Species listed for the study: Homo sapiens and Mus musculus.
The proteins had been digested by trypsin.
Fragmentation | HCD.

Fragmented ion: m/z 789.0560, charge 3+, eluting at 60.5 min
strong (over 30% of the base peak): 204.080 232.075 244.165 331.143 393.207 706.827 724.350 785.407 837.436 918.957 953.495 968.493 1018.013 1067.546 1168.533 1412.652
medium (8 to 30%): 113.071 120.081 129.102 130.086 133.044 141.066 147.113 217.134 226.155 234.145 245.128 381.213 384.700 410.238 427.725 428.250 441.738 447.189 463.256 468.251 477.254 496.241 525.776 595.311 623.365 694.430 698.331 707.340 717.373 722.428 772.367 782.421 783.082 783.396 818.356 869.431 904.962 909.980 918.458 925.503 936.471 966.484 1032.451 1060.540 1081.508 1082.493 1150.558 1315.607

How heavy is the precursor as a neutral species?
Result 2364.146 Da; calc: (m/z − 1.00728) × 3.

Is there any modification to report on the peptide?
Yes. Mods: carbamidomethylation on C1.

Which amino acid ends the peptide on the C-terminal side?
Lysine [K].

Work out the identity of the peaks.
y1 (147.11); y2 (234.15); y3 (381.21); y4 (496.24); y5 (595.31); y6 (724.35); y7 (837.44); y8 (966.48); y9 (1081.51); y10 (1168.53); y11 (1315.61); y12 (1412.65); y12(2+) (706.83); y18(2+) (1018.01); y19(2+) (1067.55); b2 (232.08); b3 (331.14); b7 (785.41); b7(2+) (393.21); b8(2+) (441.74); b9 (953.50); b9(2+) (477.25); b10(2+) (525.78); y1-H2O (129.10); y1-NH3 (130.09); y12-NH3(2+) (698.33); b7-NH3(2+) (384.70); b9-NH3 (936.47); b9-H2O(2+) (468.25); a1 (133.04); a2 (204.08); a9 (925.50); int(PF-CO) (217.13); int(PF) (245.13); int(PFSD) (447.19); imm. F (120.08)

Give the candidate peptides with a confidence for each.
C[+57.0215]AVGLRQPAPFSDEIEVDFSK
ID confidence: 99%

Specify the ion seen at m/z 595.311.
mz=595.311; ion=y5; description=the last 5 residues (VDFSK), charge 1+

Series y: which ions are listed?
y1, y2, y3, y4, y5, y6, y7, y8, y9, y10, y11, y12, y18 and y19.

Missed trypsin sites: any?
1, on the C-terminal side of R6.

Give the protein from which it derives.
Choline-phosphate cytidylyltransferase A (PCYT1A, P49585, Homo sapiens), residues 37 to 57 (not unique: other genes encoding it, 1).